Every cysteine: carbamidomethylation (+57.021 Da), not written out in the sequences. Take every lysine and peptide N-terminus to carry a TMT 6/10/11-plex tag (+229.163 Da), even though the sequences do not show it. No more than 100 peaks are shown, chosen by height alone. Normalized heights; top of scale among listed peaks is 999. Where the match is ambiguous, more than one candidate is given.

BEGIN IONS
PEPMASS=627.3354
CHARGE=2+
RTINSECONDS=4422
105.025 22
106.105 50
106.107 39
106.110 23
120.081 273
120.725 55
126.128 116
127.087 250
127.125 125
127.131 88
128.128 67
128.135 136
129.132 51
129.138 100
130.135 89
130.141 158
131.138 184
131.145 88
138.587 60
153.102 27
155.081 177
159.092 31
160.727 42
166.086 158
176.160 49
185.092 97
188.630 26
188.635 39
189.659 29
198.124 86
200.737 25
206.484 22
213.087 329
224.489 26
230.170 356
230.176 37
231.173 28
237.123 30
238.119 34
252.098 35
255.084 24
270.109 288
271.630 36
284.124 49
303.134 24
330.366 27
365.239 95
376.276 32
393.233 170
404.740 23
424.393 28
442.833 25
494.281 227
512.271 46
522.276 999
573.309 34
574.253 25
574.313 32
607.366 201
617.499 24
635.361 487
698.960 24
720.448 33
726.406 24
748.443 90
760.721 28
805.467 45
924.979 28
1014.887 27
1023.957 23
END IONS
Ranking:
- YELIGPDAF: 99%
Calculated mass: 1252.6542 Da
Error: +1.6 ppm
Bonds covered: 7 of 8
Precursor neutral mass: 1252.656 Da
Cleavage: one end was not made by the enzyme
Peaks accounted for:
y1: 166.086
y2: 237.123
b1: 393.233
b2: 522.276
b3: 635.361
b4: 748.443
b5: 805.467
a1: 365.239
a2: 494.281
a3: 607.366
a4: 720.448
GP-CO internal: 127.087
GP internal: 155.081
PD-CO internal: 185.092
PD internal: 213.087
GPD internal: 270.109
PDA internal: 284.124
imm. F: 120.081
cleaved tag: 230.170
reporter: 126.128
reporter: 127.125
reporter: 127.131
reporter: 128.128
reporter: 128.135
reporter: 129.132
reporter: 129.138
reporter: 130.135
reporter: 130.141
reporter: 131.138
reporter: 131.145
cleaved tag 13C: 231.173

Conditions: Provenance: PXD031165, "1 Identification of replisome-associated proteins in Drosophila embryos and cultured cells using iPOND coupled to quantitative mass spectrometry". Biological source: Drosophila melanogaster. The sample: material: whole embryos; time: 3-5 h after egg laying (post-MZT); extract: iPOND streptavidin pull-down of EdU-labelled nascent chromatin; multiplexed conditions: EdU pulse and thymidine chase replicates. Enzymatic digestion was performed using trypsin. Fragmentation mode: HCD.